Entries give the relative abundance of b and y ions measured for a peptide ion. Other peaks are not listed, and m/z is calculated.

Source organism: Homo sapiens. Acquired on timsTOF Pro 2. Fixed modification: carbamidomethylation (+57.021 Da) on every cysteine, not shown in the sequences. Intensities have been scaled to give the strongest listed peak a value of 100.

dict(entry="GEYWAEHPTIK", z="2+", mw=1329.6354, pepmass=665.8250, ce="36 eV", mz_array=[260.197, 350.135, 361.245, 458.297, 536.214, 595.356, 607.251, 724.399, 736.294, 795.436, 873.353, 970.405, 981.515, 1144.579, 1184.537], intensity_array=[67, 83, 36, 93, 51, 82, 45, 100, 24, 85, 41, 21, 51, 13, 38], ann=["y2", "b3", "y3", "y4", "b4", "y5", "b5", "y6", "b6", "y7", "b7", "b8", "y8", "y9", "b10"])

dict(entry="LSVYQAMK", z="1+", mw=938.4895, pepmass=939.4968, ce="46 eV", mz_array=[300.192, 349.190, 477.249, 591.314, 640.312, 662.351, 739.381, 793.391, 826.413], intensity_array=[100, 66, 84, 78, 76, 51, 67, 49, 34], ann=["b3", "y3", "y4", "b5", "y5", "b6", "y6", "b7", "y7"])

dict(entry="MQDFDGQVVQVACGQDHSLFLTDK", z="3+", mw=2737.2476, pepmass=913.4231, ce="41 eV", mz_array=[260.106, 375.133, 476.271, 522.202, 538.275, 623.340, 630.815, 637.229, 710.830, 746.348, 822.309, 823.456, 859.912, 909.446, 921.377, 958.980, 960.515, 1020.445, 1051.520, 1075.542, 1109.034, 1182.568, 1240.082, 1247.573, 1260.622, 1304.111, 1491.690, 1590.758], intensity_array=[94, 71, 48, 50, 100, 54, 59, 33, 57, 48, 31, 46, 61, 74, 66, 38, 27, 17, 98, 52, 35, 27, 79, 32, 20, 29, 40, 31], ann=["b2", "b3", "y4", "b4", "y9++", "y5", "y11++", "b5", "y12++", "y13++", "b7", "y7", "y15++", "y16++", "b8", "y17++", "y8", "b9", "y19++", "y9", "y20++", "y21++", "y22++", "b11", "y11", "y23++", "y13", "y14"])